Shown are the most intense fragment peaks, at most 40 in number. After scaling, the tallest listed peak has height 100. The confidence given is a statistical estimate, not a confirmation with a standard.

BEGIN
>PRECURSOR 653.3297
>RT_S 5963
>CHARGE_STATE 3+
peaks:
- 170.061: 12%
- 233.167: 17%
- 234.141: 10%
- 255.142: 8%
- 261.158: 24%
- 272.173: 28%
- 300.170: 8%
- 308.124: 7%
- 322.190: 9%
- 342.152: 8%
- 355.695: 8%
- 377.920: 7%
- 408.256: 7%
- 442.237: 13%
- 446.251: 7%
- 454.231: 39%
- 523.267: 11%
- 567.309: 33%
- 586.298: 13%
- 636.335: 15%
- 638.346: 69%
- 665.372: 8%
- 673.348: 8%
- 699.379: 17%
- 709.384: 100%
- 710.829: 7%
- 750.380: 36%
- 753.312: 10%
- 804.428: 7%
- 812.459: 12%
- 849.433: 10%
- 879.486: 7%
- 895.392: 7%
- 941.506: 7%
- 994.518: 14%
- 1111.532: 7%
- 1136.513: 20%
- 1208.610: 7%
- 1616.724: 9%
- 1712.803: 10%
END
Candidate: FLFDLNVDDGLAALGYSK
Est. probability: 99%
Error: -8.2 ppm; Cleavages seen: 12 of 17; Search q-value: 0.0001; Protein: Hydroxyacid-oxoacid transhydrogenase, mitochondrial (Adhfe1, Q4QQW3); Protein positions: 410-427; Neutral mass: 1956.967 Da
Matched peaks:
709.384  y7
638.346  y6
454.231  y4
750.380  b6
567.309  y5
261.158  b2
1136.513  b10
233.167  a2
636.335  b5
994.518  y10
234.141  y2
849.433  b7
879.486  y9
308.124  internal-GYS
1208.610  y12

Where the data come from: The sample material stems from Rattus norvegicus. Liver tissue homogenized and lyophilized; bile after 6 h perfusion; FASP digestion and desalting; nanoHPLC (UltiMate 3000) coupled to ESI-QTOF Impact II; ProteinScape label-free quantification, emPAI for bile. Conditions of this sample: strain: Sprague-Dawley; material: liver tissue. enzyme=trypsin. Acquisition instrument: impact II.